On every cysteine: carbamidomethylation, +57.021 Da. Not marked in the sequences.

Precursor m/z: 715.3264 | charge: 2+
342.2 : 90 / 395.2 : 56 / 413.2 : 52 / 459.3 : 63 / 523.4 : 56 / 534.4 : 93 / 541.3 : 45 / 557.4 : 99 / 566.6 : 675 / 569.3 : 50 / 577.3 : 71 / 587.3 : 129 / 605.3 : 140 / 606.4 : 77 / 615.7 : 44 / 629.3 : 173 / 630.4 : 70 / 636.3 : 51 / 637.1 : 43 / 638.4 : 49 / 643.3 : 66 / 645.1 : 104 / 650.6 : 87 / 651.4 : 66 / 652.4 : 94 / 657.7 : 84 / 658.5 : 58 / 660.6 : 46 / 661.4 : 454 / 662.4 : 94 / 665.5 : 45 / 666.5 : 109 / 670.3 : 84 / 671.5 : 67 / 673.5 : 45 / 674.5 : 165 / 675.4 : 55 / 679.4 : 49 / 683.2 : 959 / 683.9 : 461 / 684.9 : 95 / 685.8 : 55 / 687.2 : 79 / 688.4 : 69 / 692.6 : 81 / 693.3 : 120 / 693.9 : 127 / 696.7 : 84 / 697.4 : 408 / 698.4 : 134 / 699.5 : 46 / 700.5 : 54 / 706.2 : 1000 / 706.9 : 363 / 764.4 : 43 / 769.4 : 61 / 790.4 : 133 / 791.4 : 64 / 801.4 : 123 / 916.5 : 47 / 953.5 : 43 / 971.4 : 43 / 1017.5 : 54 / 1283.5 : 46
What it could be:
1) PGEETDTIQHM[Oxidation]R (prob. 98%)
Molecular formula: C57H92N18O23S
Calculated mass: 1428.6303 Da
Precursor error: +5.5 ppm
Share of listed intensity explained: 23%
Cleavages seen: 7 of 11
Precursor neutral mass: 1428.638 Da
Residues the ladder does not order: P1-G2, H10-R12
Peak identities: y3 (459.3) | y4 (587.3) | y5 (700.5) | y6 (801.4) | y7 (916.5) | y8 (1017.5) | y10++ (638.4) | b4 (413.2) | b6 (629.3) | b9 (971.4) | y4-H2O (569.3) | b4-H2O (395.2) | b9-H2O (953.5) | precursor-H2O++ (706.2) | b6 iso1 (630.4)

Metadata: Recorded for this sample: run type: standard; material: synthetic tryptic peptide pool. Instrument = Orbitrap Fusion ETD; fragmentation = CID. The fragment scans are low resolution (about ±0.5 m/z). Material: synthetic peptides.